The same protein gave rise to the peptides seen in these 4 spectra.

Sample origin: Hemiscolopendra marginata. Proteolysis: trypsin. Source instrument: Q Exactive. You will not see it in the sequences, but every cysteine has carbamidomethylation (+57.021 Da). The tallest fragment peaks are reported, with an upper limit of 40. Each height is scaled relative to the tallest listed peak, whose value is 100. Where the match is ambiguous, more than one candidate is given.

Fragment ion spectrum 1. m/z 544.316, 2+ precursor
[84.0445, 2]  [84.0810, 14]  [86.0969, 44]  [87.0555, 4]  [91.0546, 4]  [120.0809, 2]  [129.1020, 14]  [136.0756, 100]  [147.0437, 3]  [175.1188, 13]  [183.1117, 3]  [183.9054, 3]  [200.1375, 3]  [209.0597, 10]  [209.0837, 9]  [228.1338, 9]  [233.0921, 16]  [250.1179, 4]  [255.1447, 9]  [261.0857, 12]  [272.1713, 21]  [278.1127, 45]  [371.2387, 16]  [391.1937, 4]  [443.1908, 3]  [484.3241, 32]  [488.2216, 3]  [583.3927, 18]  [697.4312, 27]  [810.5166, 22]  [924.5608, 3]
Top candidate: YNLNVIVPR
Probability: 99%
Matched peaks:
immonium L/I 86.10
immonium N 87.06
immonium Y 136.08
y1+ 175.12
int(NL-CO) 200.14
int(NL) 228.13
a2+ 250.12
y2-NH3+ 255.14
b2-NH3+ 261.09
y2+ 272.17
b2+ 278.11
y3+ 371.24
b3+ 391.19
y4+ 484.32
y5+ 583.39
y6+ 697.43
y7+ 810.52
y8+ 924.56

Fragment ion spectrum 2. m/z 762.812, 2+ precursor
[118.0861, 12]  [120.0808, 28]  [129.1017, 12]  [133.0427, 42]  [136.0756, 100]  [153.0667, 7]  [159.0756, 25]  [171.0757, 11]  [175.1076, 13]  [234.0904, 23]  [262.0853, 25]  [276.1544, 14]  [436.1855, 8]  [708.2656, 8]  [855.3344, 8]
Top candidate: CTMSDLFYACTGV
Probability: 99%
Matched peaks:
y1+ 118.09
immonium F 120.08
a1+ 133.04
immonium Y 136.08
int(TG) 159.08
y2+ 175.11
a2+ 234.09
b2+ 262.09
y3+ 276.15
y4+ 436.19
b6+ 708.27
b7+ 855.33

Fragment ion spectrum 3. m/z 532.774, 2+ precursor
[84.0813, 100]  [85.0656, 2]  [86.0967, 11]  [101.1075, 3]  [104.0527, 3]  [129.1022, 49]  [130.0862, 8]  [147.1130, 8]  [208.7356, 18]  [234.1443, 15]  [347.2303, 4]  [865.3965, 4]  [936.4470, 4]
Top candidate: KAGENSMLSK
Probability: 99%
Matched peaks:
immonium K-NH3 84.08
immonium L/I 86.10
a1+ 101.11
immonium M 104.05
y1-H2O+ 129.10
y1-NH3+ 130.09
y1+ 147.11
y2+ 234.14
y3+ 347.23
y8+ 865.40
y9+ 936.45

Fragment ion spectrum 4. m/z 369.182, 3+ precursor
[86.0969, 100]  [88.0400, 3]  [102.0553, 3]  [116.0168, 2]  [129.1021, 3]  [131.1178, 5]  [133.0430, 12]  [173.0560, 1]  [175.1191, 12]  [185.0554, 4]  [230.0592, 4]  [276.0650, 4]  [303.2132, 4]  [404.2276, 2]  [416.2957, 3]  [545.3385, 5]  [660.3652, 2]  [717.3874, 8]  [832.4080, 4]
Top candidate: ICDGDELKR
Probability: 99%
Matched peaks:
immonium L/I 86.10
immonium D 88.04
immonium E 102.06
immonium C(cam) 133.04
int(DG) 173.06
y1+ 175.12
int(CD) 276.07
y2+ 303.21
y3+ 416.30
y4+ 545.34
y5+ 660.37
y6+ 717.39
y7+ 832.41

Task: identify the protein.
Venom protein (A0A646QJ12).

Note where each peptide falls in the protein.
ICDGDELKR (31-39), YNLNVIVPR (63-71), KAGENSMLSK (83-92), CTMSDLFYACTGV (121-133).

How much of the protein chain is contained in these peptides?
41 out of 133 residues (31%).